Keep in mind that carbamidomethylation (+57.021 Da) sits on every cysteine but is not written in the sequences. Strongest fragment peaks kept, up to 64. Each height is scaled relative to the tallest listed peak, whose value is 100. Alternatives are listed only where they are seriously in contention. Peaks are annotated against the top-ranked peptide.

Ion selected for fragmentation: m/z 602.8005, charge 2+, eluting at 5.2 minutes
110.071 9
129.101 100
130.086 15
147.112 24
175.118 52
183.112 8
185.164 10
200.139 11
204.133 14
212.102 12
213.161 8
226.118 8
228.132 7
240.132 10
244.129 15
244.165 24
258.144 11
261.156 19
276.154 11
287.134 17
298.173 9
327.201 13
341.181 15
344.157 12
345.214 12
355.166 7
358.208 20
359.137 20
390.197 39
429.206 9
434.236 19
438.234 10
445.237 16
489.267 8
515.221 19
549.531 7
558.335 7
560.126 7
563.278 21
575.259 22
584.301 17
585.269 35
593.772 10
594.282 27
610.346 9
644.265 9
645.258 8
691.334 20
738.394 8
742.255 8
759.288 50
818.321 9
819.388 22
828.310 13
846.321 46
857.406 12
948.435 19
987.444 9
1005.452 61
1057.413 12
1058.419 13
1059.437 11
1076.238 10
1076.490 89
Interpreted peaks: y1 = 175.118 | y4 = 434.236 | y5 = 563.278 | y6 = 691.334 | y7 = 819.388 | y8 = 948.435 | y9 = 1005.452 | y10 = 1076.490 | b2 = 200.139 | y9-H2O = 987.444 | b2-NH3 = 183.112 | b3-NH3 = 240.132 | p-NH3++ = 594.282
Interpretation: KAGEQQETASR
Confidence in the match: firm, 99%
Modified residues: none
Elemental formula: C47H81N17O20
Theoretical neutral mass: 1203.5844 Da
Mass error: +1.7 ppm
Explained intensity: 30%
Bonds covered: 8 of 10
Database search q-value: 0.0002
Source protein: Nuclear mitotic apparatus protein 1 (NUMA1, Q14980)
Residues: 925-935
Observed mass: 1203.586 Da

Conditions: Origin (species): Homo sapiens. Sample details: strain: HEK293T; material: cells; genotype: overexpression of Flag-tagged Amuc_2172; treatment: bait: Flag-Amuc_2172; extract: anti-Flag immunoprecipitation. The protease here was trypsin. The instrument in this experiment was Orbitrap Fusion Lumos; ions were fragmented by HCD.